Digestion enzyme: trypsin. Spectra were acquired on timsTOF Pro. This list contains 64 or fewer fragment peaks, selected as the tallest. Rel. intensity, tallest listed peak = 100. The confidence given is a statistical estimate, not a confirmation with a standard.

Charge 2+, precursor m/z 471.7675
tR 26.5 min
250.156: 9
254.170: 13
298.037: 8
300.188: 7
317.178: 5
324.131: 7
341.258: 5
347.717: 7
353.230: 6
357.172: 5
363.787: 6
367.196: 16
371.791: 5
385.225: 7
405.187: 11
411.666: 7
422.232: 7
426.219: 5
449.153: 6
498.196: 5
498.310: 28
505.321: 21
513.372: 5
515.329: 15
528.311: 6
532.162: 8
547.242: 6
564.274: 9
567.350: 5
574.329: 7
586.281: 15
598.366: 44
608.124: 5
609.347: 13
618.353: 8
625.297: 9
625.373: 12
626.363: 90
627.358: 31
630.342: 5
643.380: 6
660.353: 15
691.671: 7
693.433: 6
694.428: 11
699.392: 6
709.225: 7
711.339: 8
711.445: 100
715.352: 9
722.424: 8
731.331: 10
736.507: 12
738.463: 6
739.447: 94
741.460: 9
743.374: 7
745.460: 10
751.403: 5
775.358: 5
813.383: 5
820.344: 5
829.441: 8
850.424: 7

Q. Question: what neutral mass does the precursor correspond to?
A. Subtract 1.00728 from the m/z and multiply the result by 2: 941.520 Da.

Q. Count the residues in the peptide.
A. The peptide has 8 residues.

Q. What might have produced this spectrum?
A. IRVEQLQG (prob. 0.95)

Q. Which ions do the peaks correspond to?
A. b6 739.447; b5 626.363; a5 598.366; b4 498.310; b5-NH3 609.347; b6-NH3 722.424; y7 829.441; y3 317.178

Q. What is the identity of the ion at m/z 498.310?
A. m/z 498.310 is b4: the first 4 residues (IRVE), charge 1+.

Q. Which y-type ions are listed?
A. y3 and y7.

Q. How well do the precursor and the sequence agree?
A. The computed m/z is 471.7720; the error is therefore -9.5 ppm.